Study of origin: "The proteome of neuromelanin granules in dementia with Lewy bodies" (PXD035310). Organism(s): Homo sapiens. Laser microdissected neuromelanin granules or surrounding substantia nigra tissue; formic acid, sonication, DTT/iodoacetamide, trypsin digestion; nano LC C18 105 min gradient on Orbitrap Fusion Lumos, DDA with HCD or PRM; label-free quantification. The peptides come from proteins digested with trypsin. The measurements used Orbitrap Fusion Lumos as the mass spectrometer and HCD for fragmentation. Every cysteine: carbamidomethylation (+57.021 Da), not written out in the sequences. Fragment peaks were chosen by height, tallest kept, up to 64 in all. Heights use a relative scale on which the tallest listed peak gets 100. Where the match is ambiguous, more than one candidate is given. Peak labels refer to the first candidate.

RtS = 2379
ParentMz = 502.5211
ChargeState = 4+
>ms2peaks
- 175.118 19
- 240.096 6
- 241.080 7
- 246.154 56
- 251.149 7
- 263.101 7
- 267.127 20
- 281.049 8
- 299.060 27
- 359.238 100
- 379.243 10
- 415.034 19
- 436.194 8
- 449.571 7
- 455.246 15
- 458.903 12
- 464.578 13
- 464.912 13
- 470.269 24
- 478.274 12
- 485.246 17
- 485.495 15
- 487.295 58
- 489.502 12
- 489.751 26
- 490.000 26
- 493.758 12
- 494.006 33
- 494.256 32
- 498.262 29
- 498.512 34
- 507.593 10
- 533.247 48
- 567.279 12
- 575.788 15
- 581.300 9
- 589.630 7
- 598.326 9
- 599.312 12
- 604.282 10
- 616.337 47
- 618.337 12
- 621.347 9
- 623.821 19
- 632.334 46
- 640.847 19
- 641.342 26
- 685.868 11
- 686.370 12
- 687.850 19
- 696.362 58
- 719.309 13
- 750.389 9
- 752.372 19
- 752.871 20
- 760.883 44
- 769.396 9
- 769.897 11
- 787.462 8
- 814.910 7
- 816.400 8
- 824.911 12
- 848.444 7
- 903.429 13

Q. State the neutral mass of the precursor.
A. 2006.055 Da, calculated as (m/z − 1.00728) × 4.

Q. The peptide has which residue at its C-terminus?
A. R, that is, arginine.

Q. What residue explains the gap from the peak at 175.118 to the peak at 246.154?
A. That is a gap of 71.036, so it matches alanine (A) (residue mass 71.037).

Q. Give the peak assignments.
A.
175.118 y1
246.154 y2
359.238 y3
379.243 b3
464.578 b11+++
464.912 b11+++ iso1
470.269 y4-NH3
485.246 y8-NH3++
487.295 y4
498.262 precursor-NH3++++
498.512 precursor-NH3++++ iso1
507.593 b12+++
567.279 b9-NH3++
575.788 b9++
598.326 y5-H2O
599.312 y5-NH3
616.337 y5
621.347 y10++
623.821 b10-NH3++
632.334 b10++
685.868 y11++
686.370 y11++ iso1
687.850 b11-NH3++
696.362 b11++
750.389 y12++
752.372 b12-NH3++
752.871 b12-NH3++ iso1
760.883 b12++
814.910 y13++
816.400 b13-NH3++
824.911 b13++

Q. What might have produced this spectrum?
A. KIHEEEVRELQEQLAR
P(correct): 0.99
Likely co-fragmented peptide: LHQVYFDAPTCR [z=3] - b2 251.149, y3 436.194, b4 478.274, y4 533.247, y5 604.282, y6 719.309, b7 903.429